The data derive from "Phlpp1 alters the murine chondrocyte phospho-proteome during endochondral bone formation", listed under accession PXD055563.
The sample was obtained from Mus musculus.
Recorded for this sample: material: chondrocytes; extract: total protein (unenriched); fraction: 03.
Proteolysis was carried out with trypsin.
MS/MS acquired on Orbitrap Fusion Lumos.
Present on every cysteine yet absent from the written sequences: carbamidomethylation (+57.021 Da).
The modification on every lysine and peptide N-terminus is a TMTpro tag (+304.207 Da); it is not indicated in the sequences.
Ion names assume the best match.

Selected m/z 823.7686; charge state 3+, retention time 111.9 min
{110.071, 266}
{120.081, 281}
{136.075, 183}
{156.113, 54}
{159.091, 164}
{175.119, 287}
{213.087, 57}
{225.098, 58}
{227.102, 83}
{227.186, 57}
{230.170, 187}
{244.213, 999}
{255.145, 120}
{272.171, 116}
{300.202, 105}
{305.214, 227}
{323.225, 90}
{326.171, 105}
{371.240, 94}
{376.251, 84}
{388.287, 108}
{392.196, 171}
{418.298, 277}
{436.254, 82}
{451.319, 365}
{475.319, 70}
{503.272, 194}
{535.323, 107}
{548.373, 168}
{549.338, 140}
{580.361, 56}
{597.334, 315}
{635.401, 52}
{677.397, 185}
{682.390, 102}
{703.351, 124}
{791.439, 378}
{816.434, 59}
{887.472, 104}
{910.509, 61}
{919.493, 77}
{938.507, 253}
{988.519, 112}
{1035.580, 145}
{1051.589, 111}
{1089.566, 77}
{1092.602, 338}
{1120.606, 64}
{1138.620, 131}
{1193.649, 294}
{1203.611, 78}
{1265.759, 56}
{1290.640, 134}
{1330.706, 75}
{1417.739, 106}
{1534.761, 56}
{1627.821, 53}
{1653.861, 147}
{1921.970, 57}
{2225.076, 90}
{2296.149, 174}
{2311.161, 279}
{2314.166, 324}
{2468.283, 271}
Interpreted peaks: 175.119 [y1], 305.214 [whole tag], 503.272 [y4], 159.091 [imm. W], 1290.640 [y12], 703.351 [y6], 988.519 [y9], 887.472 [y8], 371.240 [b4-H2O++], 1203.611 [y11], 1089.566 [y10], 816.434 [y7]
Suggested sequence: QRAVCM(ox)LSNTTAIAEAWAR
Posterior probability: 90%
Monoisotopic mass: 2468.2589 Da; Precursor error: +10.1 ppm; Explained intensity: 16%; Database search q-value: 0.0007; Precursor neutral mass: 2468.284 Da; Residues the ladder does not order: Q1-L7, A14-E15, A16-A18